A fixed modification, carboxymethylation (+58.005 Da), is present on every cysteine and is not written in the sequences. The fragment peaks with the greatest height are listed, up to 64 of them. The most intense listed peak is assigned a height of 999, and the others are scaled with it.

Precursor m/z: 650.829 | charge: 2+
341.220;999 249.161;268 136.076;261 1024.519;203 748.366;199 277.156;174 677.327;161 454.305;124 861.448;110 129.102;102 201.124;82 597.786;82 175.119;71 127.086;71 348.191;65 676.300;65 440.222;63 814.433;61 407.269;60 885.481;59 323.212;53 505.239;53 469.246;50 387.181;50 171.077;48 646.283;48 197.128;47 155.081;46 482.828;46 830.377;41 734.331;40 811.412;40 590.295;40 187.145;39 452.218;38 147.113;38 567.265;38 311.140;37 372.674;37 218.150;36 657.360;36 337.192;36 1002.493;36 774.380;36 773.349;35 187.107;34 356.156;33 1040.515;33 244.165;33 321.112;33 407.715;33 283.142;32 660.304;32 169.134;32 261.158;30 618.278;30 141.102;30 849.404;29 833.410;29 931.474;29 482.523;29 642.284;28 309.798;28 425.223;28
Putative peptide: YLYLASNQSNK, 0.99
PTMs: none | Explained intensity: 36% | Backbone bonds with an ion: 8 of 10 | Order taken from the database: Y1-L2, N7-Q8
Fragment annotation:
y1 147.11
y2 261.16
y3 348.19
y5 590.30
y6 677.33
y7 748.37
y8 861.45
y9 1024.52
b2 277.16
b3 440.22
b9 1040.52
y1-H2O 129.10
y6-NH3 660.30
a2 249.16
immonium Y 136.08

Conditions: Taxon: Sus scrofa. Recorded for this sample: material: vocal fold; treatment: decellularized. The sample was digested using trypsin. Spectra were acquired on Orbitrap Fusion.